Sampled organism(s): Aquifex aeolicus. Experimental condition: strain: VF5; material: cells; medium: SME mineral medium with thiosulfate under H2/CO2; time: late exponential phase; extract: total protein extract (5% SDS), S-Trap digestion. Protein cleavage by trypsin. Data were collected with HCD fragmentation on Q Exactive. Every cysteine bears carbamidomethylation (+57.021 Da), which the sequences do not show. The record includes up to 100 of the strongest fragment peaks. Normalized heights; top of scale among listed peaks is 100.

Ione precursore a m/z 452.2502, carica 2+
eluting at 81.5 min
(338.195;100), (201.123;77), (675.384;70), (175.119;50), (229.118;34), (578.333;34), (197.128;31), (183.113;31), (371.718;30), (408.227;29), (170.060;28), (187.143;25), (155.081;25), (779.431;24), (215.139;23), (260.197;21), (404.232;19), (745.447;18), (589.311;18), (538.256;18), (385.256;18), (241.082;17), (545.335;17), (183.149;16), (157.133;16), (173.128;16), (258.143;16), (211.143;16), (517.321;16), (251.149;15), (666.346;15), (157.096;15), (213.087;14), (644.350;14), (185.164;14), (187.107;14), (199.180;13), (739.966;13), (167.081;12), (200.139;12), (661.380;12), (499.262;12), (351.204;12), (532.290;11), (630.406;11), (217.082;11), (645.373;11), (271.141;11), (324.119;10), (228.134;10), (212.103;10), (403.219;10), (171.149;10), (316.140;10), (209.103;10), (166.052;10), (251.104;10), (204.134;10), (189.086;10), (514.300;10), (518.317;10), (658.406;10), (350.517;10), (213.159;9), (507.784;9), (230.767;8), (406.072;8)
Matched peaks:
* 187.107 = y(2)-NH3
* 201.123 = a(2)
* 204.134 = y(2)
* 228.134 = internal-GIG
* 229.118 = b(2)
* 338.195 = y(7)^2+
* 351.204 = y(3)
* 408.227 = y(4)
* 578.333 = y(6)
* 675.384 = y(7)
Top candidate: LDPGIGFGK, 0.98
Mods: none; Elemental formula: C42H66N10O12; Explained intensity: 30%; From protein: Dihydropteroate synthase (folP, O67448); Position in protein: 299-307; Measured neutral mass: 902.486 Da; Termini: one end was not made by the enzyme; Stretches of unproven order: L1-D2, G4-I5, G8-K9